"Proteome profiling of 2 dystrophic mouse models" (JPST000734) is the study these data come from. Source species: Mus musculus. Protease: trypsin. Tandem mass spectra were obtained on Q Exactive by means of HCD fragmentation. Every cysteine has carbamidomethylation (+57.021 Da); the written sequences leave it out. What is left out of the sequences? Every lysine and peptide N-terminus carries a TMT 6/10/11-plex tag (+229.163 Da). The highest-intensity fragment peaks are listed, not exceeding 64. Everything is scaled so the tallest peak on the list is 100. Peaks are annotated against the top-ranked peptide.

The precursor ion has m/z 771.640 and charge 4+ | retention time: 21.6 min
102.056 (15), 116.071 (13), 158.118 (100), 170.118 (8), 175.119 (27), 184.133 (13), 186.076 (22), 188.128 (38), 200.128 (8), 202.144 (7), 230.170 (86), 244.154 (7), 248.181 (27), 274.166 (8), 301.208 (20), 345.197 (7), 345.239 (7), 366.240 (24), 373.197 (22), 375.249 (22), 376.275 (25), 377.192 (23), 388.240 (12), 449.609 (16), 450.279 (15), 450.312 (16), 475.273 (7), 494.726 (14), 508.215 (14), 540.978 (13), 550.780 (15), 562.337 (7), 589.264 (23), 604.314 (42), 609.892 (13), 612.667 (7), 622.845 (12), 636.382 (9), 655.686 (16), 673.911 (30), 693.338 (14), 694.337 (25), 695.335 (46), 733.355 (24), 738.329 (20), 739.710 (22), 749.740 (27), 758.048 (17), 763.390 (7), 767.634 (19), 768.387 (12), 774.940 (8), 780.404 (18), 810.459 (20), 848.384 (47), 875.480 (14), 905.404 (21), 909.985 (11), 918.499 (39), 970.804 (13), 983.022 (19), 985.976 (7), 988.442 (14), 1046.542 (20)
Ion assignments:
102.06,imm. E
175.12,y_1
230.17,intact tag
301.21,b_1
366.24,y_5 2+
388.24,b_2
449.61,y_8 3+
475.27,b_3
604.31,b_4
612.67,y_13 3+
673.91,y_8 2+
733.36,b_5
774.94,y_10 2+
810.46,y_11 2+
848.38,b_6
905.40,b_7
909.99,y_13-NH3 2+
918.50,y_13 2+
988.44,b_8-H2O
Shortlist:
* ASSEEDGTNGASEASDEKEAAGKR [0.99]
Modifications: only the fixed ones | Chemical formula: C116[13C]12H210N33[15N]3O51 | Theoretical neutral mass: 3082.5259 Da | Intensity explained: 36% | Cleavages seen: 13 of 23 | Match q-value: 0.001 | Protein: Very-long-chain (3R)-3-hydroxyacyl-CoA dehydratase 1 (Hacd1, Q9QY80) | Position in protein: 35-58 | Measured neutral mass: 3082.531 Da | Residues the ladder does not order: T8-A11, S12-E13, S15-D16, E17-E19, A20-K23